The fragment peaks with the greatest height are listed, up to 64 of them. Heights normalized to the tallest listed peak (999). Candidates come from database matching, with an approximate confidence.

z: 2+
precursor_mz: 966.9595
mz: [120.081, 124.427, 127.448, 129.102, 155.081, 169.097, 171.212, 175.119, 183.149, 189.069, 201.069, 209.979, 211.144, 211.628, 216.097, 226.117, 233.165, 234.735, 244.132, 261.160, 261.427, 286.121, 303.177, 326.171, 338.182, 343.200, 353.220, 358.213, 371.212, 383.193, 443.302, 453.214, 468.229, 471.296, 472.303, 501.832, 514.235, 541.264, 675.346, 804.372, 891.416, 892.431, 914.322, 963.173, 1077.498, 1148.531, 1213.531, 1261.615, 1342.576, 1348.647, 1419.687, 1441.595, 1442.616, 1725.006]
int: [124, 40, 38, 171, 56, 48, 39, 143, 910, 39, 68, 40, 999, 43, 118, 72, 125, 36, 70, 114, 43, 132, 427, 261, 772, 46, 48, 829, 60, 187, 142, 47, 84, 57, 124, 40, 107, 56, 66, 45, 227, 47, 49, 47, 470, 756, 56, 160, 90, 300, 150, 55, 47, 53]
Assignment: MGPLDASIAWSESGLDGAR
Confidence: very high
Modified residues: none; Molecular formula: C82H129N23O29S; Calculated monoisotopic mass: 1931.9047 Da; Error: -0.1 ppm; Share of listed intensity explained: 38%; Backbone bonds with an ion: 11 of 18; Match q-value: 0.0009; Protein: Leucine--tRNA ligase (leuS, P36430); Location: 606-624; Species: Bacillus subtilis; Termini: one end was not made by the enzyme; Stretches of unproven order: M1-G2, L4-D5, S11-E12, S13-D16, G17-A18
Identified fragments: 175.119 -> y1+, 303.177 -> y3+, 675.346 -> y7+, 891.416 -> y9+, 1077.498 -> y10+, 1148.531 -> y11+, 1261.615 -> y12+, 1348.647 -> y13+, 1419.687 -> y14+, 189.069 -> b2+, 286.121 -> b3+, 514.235 -> b5+, 892.431 -> y18-H2O++, 326.171 -> int PLD, 343.200 -> int ASIA, 383.193 -> int GPLD

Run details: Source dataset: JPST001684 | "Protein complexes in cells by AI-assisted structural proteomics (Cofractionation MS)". Sampled organism(s): Bacillus subtilis subsp. subtilis str. 168. Recorded for this sample: strain: 168. The digestion used trypsin. The data come from Q Exactive.